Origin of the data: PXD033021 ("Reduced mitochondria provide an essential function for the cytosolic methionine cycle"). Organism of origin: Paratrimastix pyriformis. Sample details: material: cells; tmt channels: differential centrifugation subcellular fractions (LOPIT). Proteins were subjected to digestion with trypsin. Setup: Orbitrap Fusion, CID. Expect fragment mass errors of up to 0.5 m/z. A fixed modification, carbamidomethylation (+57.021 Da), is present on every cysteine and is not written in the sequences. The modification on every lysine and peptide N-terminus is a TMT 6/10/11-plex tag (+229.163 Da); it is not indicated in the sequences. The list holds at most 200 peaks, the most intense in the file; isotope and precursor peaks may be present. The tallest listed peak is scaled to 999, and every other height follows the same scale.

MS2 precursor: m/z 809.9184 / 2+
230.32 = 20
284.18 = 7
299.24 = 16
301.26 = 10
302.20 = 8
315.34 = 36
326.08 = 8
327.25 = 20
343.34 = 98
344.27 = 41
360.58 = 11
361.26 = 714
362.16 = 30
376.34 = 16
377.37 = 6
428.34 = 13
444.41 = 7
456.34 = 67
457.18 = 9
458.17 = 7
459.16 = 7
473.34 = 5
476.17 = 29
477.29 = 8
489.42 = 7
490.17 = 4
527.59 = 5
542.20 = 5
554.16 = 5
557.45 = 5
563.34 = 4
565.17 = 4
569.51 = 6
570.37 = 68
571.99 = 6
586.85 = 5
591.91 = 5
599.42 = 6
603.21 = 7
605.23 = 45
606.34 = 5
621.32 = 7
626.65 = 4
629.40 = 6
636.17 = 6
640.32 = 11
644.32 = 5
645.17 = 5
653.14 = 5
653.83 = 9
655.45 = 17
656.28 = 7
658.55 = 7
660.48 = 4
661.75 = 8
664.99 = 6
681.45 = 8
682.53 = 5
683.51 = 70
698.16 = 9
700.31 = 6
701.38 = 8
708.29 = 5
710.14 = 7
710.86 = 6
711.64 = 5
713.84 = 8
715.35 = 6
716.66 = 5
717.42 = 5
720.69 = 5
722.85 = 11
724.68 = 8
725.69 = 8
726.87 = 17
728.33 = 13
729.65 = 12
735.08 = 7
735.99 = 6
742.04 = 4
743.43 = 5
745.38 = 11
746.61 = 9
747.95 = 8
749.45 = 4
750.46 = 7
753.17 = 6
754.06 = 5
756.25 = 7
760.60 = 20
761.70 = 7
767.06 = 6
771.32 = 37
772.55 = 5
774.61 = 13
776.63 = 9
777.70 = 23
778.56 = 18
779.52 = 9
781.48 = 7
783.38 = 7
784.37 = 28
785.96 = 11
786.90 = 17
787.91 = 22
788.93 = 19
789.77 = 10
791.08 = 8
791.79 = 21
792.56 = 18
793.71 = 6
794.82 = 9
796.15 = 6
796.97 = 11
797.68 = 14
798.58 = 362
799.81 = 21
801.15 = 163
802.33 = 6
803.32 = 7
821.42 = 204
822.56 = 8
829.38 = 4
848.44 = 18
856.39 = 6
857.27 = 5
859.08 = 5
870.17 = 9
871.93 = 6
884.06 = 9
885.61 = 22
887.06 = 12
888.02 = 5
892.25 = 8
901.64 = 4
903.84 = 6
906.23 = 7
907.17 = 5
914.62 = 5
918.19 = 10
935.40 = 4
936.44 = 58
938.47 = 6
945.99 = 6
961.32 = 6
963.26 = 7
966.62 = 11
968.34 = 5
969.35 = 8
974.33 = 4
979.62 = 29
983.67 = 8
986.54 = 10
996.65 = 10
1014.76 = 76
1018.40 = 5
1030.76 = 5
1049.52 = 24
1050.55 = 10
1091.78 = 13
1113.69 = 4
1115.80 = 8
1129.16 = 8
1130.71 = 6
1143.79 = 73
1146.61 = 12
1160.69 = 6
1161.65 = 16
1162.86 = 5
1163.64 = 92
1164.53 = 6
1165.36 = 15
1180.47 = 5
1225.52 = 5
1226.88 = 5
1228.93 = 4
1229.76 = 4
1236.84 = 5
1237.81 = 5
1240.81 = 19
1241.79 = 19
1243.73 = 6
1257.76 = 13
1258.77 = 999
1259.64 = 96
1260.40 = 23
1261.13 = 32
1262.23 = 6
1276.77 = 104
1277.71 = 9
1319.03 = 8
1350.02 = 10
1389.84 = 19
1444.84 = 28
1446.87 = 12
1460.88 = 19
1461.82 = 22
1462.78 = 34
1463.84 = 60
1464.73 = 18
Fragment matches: 361.26 y2 +WR, 476.17 y3 +D, 605.23 y4 +E, 821.42 y6 +SE, 936.44 y7 +D, 1049.52 y8 +I, 1163.64 y9 +N, 1276.77 y10 +I, 343.34 b1 +L, 456.34 b2 +I, 570.37 b3 +N, 683.51 b4 +I, 798.58 b5 +D, 885.61 b6 +S, 1014.76 b7 +E, 1143.79 b8 +E, 1258.77 b9 +D, 1444.84 b10 +W, 315.34 a1, 801.15 prec-18(2+), 362.16 y2 iso1, 457.18 b2 iso1, 477.29 y3 iso1, 606.34 y4 iso1, 822.56 y6 iso1, 1050.55 y8 iso1, 1164.53 y9 iso1, 1259.64 b9 iso1, 1277.71 y10 iso1
Proposed peptides:
1) LINIDSEEDWR 99%
Modified residues: only the fixed ones
Elemental formula: C68[13C]4H112N17[15N]O24
Error: +1.3 ppm
Intensity explained: 67%
Bond coverage: 10 of 10
Observed mass: 1617.822 Da
Order taken from the database: none